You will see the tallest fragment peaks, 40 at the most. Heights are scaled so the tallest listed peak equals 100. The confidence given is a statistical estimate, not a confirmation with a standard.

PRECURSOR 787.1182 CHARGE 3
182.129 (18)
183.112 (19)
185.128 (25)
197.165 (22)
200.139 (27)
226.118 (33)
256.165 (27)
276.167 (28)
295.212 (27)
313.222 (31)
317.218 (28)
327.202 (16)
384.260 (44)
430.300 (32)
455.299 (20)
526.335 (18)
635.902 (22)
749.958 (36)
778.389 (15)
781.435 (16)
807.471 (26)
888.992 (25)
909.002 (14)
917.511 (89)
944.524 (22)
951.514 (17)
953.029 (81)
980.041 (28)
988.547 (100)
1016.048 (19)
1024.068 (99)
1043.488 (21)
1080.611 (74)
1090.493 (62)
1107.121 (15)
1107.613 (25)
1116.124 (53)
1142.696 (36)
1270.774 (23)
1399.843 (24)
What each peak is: 317.218 y3 +GIK, 430.300 y4 +L, 1142.696 y10, 1270.774 y11 +K, 635.902 y11 2+, 1399.843 y12 +E, 749.958 y13 2+ +V, 807.471 y14 2+ +D, 888.992 y15 2+ +Y, 917.511 y16 2+ +G, 953.029 y17 2+ +A, 988.547 y18 2+ +A, 1024.068 y19 2+ +A, 1080.611 y20 2+ +L, 1116.124 y21 2+ +A, 200.139 b2 +KA, 313.222 b3 +L, 384.260 b4 +A, 455.299 b5 +A, 526.335 b6 +A, 1107.121 b21 2+, 909.002 y16-NH3 2+, 944.524 y17-NH3 2+, 980.041 y18-NH3 2+, 1107.613 y21-NH3 2+, 182.129 b2-H2O, 183.112 b2-NH3, 295.212 b3-H2O, 781.435 precursor-NH3 3+, 185.128 AL internal, 256.165 ALA internal, 327.202 ALAA internal
Peptide call: KALAAAGYDVEKNNSRIKLGIK
Confidence: about even
Runners-up: KALAAAGYDVEKNNSRIKLGLK, about even
I/L variants: identical fragment masses.
Neutral mass: 2358.333 Da

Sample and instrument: The sample was obtained from Homo sapiens. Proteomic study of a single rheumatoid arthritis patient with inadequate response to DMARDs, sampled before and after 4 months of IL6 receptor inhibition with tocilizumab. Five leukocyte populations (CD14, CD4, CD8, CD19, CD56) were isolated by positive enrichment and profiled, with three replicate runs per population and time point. Conditions of this sample: clinical group: rheumatoid arthritis; material: CD14+ monocytes; method: LC-MS/MS Q Exactive. Proteins were subjected to digestion with trypsin. Peptide fragmentation: HCD.